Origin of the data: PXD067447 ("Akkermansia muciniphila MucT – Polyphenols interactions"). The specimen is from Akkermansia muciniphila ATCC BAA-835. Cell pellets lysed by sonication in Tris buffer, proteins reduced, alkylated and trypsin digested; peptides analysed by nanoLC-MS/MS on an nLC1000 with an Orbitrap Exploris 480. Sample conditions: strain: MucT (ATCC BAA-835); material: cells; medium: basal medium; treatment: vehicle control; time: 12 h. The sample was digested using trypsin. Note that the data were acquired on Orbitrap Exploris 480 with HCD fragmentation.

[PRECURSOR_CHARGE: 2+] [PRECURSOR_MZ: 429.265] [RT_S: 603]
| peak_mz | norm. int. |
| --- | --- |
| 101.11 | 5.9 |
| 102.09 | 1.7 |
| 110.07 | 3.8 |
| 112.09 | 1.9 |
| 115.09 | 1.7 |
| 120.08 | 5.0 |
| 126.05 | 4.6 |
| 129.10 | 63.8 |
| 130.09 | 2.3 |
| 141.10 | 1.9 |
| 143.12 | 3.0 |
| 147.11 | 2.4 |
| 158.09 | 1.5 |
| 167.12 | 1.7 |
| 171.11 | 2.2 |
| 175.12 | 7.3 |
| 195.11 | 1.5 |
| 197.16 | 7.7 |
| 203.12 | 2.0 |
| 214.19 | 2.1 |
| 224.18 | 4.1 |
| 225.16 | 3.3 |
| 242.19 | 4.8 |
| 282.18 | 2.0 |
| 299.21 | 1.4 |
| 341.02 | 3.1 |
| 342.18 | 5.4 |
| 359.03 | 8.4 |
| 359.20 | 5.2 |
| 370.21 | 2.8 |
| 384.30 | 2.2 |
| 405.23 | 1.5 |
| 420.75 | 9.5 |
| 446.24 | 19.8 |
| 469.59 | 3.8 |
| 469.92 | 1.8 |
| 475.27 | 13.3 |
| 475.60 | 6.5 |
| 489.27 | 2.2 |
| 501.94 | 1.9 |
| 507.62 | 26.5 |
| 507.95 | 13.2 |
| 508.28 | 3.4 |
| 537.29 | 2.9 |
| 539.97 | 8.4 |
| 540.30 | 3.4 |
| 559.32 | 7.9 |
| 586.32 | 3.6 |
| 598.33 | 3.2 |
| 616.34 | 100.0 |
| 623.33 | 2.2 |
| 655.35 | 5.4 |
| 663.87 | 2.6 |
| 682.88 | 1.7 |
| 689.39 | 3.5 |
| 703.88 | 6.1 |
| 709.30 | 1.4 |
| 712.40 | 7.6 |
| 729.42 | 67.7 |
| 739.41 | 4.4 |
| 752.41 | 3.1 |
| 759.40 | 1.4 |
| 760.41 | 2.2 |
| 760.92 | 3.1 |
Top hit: KLGISPSR [0.99]
Molecular formula: C37H68N12O11 | Precursor neutral mass: 856.515 Da | Residues the ladder does not order: P6-S7
Fragment annotation:
175.12  y1
359.20  y3
446.24  y4
559.32  y5
616.34  y6
729.42  y7
242.19  b2
299.21  b3
158.09  y1-NH3
342.18  y3-NH3
598.33  y6-H2O
712.40  y7-NH3
224.18  b2-H2O
225.16  b2-NH3
282.18  b3-NH3
101.11  a1
214.19  a2
420.75  precursor-NH3++
143.12  internal LG-CO
171.11  internal LG
112.09  Imm-R-NH3